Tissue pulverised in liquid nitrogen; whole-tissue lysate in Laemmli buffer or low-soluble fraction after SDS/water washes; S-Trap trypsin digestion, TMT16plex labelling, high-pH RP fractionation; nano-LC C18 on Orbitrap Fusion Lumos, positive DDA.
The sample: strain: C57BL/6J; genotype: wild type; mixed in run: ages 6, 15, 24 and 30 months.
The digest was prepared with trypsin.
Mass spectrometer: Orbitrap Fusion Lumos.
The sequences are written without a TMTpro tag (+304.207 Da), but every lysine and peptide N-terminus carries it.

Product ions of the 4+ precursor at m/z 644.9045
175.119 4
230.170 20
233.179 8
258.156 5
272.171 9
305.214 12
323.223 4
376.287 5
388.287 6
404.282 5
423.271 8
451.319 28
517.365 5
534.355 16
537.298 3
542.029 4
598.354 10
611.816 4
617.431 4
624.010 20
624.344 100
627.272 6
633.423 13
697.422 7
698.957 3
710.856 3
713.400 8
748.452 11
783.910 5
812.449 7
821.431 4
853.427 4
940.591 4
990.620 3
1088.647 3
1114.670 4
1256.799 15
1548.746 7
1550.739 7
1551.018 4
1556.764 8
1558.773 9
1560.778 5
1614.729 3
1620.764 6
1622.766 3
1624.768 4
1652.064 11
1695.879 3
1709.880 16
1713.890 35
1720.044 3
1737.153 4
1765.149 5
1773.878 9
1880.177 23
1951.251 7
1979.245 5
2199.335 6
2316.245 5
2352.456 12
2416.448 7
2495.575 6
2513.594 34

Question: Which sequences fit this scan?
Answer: {"GKKPLNTLDVM(+15.99)K": "confident, 99%"}

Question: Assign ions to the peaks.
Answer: 305.214 [cleaved tag], 451.319 [y1+], 534.355 [y2-CH4SO+], 598.354 [y2+], 633.423 [y3-CH4SO+], 697.422 [y3+], 748.452 [y4-CH4SO+], 812.449 [y4+], 940.591 [b9++], 1551.018 [b6+], 1652.064 [b7+], 1737.153 [a8+], 1765.149 [b8+], 1880.177 [b9+], 1951.251 [a10+], 1979.245 [b10+]

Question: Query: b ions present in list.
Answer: b6, b7, b8, b9 and b10.